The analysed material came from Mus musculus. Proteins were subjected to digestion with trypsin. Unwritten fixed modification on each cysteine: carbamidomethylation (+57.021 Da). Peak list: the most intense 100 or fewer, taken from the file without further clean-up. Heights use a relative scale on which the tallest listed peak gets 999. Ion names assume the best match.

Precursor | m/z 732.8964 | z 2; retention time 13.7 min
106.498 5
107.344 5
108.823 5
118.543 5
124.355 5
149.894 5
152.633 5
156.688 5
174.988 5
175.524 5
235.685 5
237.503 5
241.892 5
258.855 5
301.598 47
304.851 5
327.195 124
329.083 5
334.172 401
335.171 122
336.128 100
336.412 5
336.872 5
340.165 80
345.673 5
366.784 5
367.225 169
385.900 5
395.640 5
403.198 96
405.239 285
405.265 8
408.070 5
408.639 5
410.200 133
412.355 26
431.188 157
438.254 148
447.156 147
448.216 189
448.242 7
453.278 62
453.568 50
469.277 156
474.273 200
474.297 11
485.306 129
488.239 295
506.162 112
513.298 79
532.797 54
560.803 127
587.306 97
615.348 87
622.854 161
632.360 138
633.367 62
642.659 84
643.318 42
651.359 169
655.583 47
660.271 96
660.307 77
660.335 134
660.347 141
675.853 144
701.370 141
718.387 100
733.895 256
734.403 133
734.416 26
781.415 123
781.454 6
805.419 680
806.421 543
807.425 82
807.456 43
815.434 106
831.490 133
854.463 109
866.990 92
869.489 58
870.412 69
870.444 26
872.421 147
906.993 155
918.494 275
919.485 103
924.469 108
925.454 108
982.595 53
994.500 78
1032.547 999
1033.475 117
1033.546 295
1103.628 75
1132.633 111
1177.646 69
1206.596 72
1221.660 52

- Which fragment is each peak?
    718.387 y6+
  805.419 y7+ +S
  918.494 y8+ +I
  1032.547 y9+ +N
  622.854 y11++ +LV
  651.359 y12++ +G
  334.172 b3+ +YGL
  701.370 y6-NH3+
  806.421 y7+ iso1
  807.425 y7+ iso2
  1033.546 y9+ iso1

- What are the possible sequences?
  - YGLVNISCGQLLK, almost certain